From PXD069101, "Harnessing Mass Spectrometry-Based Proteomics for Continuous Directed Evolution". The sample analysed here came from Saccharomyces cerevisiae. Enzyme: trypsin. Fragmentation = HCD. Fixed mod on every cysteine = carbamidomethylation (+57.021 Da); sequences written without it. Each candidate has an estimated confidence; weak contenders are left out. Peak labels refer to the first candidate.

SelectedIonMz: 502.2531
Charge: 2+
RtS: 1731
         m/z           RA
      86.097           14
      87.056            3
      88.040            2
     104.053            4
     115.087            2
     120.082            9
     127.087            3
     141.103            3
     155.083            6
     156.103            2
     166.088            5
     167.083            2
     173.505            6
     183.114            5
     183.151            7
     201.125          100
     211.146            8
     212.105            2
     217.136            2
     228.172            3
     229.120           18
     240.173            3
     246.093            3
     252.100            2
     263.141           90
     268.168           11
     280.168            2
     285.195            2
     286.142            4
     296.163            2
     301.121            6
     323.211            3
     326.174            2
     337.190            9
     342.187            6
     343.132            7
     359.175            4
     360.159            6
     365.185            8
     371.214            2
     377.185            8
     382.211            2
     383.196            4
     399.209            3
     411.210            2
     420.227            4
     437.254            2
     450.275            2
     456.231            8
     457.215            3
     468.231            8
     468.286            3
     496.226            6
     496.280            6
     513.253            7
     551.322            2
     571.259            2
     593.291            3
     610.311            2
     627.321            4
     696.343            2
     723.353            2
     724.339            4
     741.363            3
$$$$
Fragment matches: [(166.088, "y1 +F"), (263.141, "y2 +P"), (377.185, "y3 +N"), (229.120, "b2 +DL"), (286.142, "b3 +G"), (383.196, "b4 +P"), (496.280, "b5 +L"), (627.321, "b6 +M"), (741.363, "b7 +N"), (359.175, "y3-H2O"), (360.159, "y3-NH3"), (365.185, "b4-H2O"), (723.353, "b7-H2O"), (724.339, "b7-NH3"), (88.040, "a1"), (201.125, "a2"), (468.286, "a5"), (127.087, "internal GP-CO"), (155.083, "internal GP"), (183.151, "internal PL-CO"), (211.146, "internal PL"), (212.105, "internal NP"), (246.093, "internal MN"), (268.168, "internal LGP"), (342.187, "internal PLM"), (399.209, "internal GPLM"), (456.231, "internal PLMN"), (86.097, "Imm-L/I"), (87.056, "Imm-N"), (104.053, "Imm-M"), (120.082, "Imm-F")]
Plausible peptides: {"DLGPLMNPF": "very strong, 99%"}
Calculated mass: 1002.4845 Da; Mass error: +7.2 ppm; Share of listed intensity explained: 77%; Cleavages seen: 7 of 8; Cleavage: one end was not made by the enzyme